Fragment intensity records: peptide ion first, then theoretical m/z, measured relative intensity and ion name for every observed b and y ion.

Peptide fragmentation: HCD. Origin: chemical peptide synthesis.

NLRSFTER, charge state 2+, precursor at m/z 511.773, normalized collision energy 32
175.119	100	y1
228.134	13	b2
304.162	6	y2
360.195	2	b6^2
384.235	13	b3
398.209	6	y6^2
405.209	10	y3
454.751	8	y7^2
471.267	4	b4
552.278	12	y4
618.336	11	b5
639.310	57	y5
719.383	17	b6
795.411	2	y6
848.426	58	b7

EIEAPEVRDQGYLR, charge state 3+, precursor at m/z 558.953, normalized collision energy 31
175.119	3	y1
243.134	6	b2
372.177	2	b3
454.241	2	y7^2
503.775	17	y8^2
508.288	1	y4
568.296	7	y9^2
616.823	100	y10^2
636.346	5	y5
652.341	35	y11^2
716.863	52	y12^2
751.373	1	y6

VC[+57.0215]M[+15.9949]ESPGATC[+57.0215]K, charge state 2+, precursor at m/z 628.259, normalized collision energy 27
260.106	58	b2
307.143	13	y2
407.142	8	b3
408.191	14	y3
498.710	13	y9^2
536.184	6	b4
578.725	100	y10^2
623.216	7	b5
633.302	75	y6
720.334	40	y7
848.328	5	b8
849.377	40	y8
996.412	90	y9

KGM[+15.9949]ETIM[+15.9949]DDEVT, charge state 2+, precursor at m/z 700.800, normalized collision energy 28
120.066	15	y1
219.134	30	y2
333.159	4	b3
338.670	1	b6^2
412.188	22	b7^2
462.202	9	b4
463.203	1	y4
469.702	6	b8^2
527.215	35	b9^2
563.249	11	b5
578.230	4	y5
591.736	27	b10^2
641.271	3	b11^2
676.333	44	b6
725.266	1	y6
823.369	30	b7
938.396	14	b8
939.398	4	y8
1053.423	27	b9
1182.465	100	b10
1281.534	6	b11

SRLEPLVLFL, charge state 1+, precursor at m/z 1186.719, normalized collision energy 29
244.140	6	b2
357.224	7	b3
486.267	100	b4
696.404	7	b6
701.460	21	y6
795.472	12	b7
908.556	13	b8
1055.625	29	b9

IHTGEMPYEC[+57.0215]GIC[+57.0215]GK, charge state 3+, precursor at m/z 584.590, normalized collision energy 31
147.113	6	y1
204.134	16	y2
251.150	19	b2
335.155	2	b6^2
347.654	8	y6^2
352.198	6	b3
364.165	52	y3
383.681	14	b7^2
477.249	10	y4
529.734	3	b9^2
534.270	41	y5
538.262	37	b5
542.234	23	y9^2
669.302	100	b6
694.301	59	y6
766.355	2	b7
823.344	46	y7
929.419	16	b8
986.407	24	y8
1058.461	8	b9
1083.460	12	y9

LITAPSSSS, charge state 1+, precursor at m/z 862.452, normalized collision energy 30
227.175	12	b2
280.114	3	y3
328.223	12	b3
399.260	3	b4
464.199	100	y5
535.236	13	y6
636.284	4	y7

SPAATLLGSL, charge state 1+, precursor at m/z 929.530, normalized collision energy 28
185.092	4	b2
219.134	2	y2
256.129	18	b3
327.166	26	b4
389.239	10	y4
428.214	48	b5
502.324	8	y5
541.298	100	b6
603.371	10	y6
654.382	73	b7
711.404	27	b8
798.436	26	b9

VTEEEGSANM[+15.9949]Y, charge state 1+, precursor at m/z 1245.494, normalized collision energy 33
201.123	20	b2
329.117	100	y2
330.166	13	b3
443.159	66	y3
459.209	25	b4
601.229	9	y5
645.273	10	b6
658.250	15	y6
732.305	12	b7
787.293	6	y7
803.342	12	b8
917.385	11	b9
1064.420	7	b10

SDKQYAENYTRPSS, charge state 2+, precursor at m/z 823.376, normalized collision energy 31
203.066	4	b2
331.161	25	b3
446.236	92	y4
459.220	57	b4
547.283	34	y5
622.283	25	b5
693.320	10	b6
710.347	21	y6
722.347	28	y12^2
822.363	5	b7
824.390	100	y7
936.406	8	b8
953.432	55	y8
1024.469	91	y9
1187.533	100	y10
1200.517	6	b10
1315.591	37	y11

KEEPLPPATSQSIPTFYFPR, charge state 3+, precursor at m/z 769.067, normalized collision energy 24
272.172	3	y2
387.187	1	b3
419.240	4	y3
464.240	32	y7^2
482.261	1	b9^2
520.782	2	y8^2
582.303	8	y4
589.806	3	b11^2
597.324	18	b5
633.322	16	b12^2
671.843	3	y11^2
689.864	24	b13^2
694.377	2	b6
729.372	6	y5
806.412	1	y14^2
830.420	4	y6
854.938	11	y15^2
862.467	4	b8
927.472	100	y7
963.515	4	b9
1040.556	4	y8
1050.547	2	b10
1127.588	7	y9
1178.605	1	b11
1255.647	1	y10
1265.637	4	b12
1378.721	12	b13

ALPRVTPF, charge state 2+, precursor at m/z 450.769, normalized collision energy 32
185.128	10	b2
263.139	38	y2
358.708	4	y6^2
364.187	2	y3
438.282	2	b4
537.351	3	b5
619.356	2	y5
638.398	21	b6
716.409	100	y6